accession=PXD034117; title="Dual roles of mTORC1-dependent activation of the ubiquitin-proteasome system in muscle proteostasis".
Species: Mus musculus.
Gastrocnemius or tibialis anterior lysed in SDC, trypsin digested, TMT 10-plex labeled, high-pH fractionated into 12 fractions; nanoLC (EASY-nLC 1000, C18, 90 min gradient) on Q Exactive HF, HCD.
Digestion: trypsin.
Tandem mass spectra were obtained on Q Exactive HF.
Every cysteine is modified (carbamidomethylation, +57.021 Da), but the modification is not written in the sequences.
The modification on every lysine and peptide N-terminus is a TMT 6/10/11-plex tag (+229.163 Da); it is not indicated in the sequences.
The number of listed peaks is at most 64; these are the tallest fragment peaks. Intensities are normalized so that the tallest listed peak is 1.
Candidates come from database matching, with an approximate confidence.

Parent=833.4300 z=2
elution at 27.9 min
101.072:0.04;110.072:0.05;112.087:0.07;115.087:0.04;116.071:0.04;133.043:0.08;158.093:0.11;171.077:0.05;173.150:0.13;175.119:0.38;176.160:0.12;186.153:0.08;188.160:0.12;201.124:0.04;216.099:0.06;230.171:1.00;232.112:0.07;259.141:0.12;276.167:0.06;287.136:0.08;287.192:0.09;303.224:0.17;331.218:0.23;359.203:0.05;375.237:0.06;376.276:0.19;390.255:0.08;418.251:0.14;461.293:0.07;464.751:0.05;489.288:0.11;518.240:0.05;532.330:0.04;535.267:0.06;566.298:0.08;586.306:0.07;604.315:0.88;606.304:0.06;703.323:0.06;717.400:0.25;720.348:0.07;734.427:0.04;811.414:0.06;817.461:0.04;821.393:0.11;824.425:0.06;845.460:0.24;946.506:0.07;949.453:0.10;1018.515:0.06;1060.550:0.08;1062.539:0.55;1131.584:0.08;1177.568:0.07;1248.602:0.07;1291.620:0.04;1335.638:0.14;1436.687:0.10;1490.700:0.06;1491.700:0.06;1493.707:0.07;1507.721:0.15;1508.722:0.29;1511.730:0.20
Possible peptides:
#1 TSADLQTNACVTR [very high]
Molecular formula: C64[13C]4H117N20[15N]O25S
Theoretical neutral mass: 1664.8355 Da
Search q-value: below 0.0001
From protein: Arsenite methyltransferase (As3mt, Q91WU5)
Protein positions: 24-36
Observed mass: 1664.845 Da
Order taken from the database: none
Peaks accounted for: [(101.07, "imm. Q"), (112.09, "imm. R-NH3"), (133.04, "imm. C(cam)"), (158.09, "y1-NH3"), (175.12, "y1"), (201.12, "internal-VT"), (216.10, "internal-TN"), (230.17, "tag ion"), (259.14, "y2-NH3"), (276.17, "y2"), (287.14, "internal-TNA"), (303.22, "a1"), (331.22, "b1"), (375.24, "y3"), (390.26, "a2"), (418.25, "b2"), (461.29, "a3"), (489.29, "b3"), (518.24, "y4-NH3"), (535.27, "y4"), (586.31, "b4-H2O"), (604.32, "b4"), (606.30, "y5"), (703.32, "y6-NH3"), (717.40, "b5"), (720.35, "y6"), (817.46, "a6"), (821.39, "y7"), (824.43, "precursor-H2O++"), (845.46, "b6"), (946.51, "b7"), (949.45, "y8"), (1060.55, "b8"), (1062.54, "y9"), (1131.58, "b9"), (1177.57, "y10"), (1248.60, "y11"), (1291.62, "b10"), (1335.64, "y12")]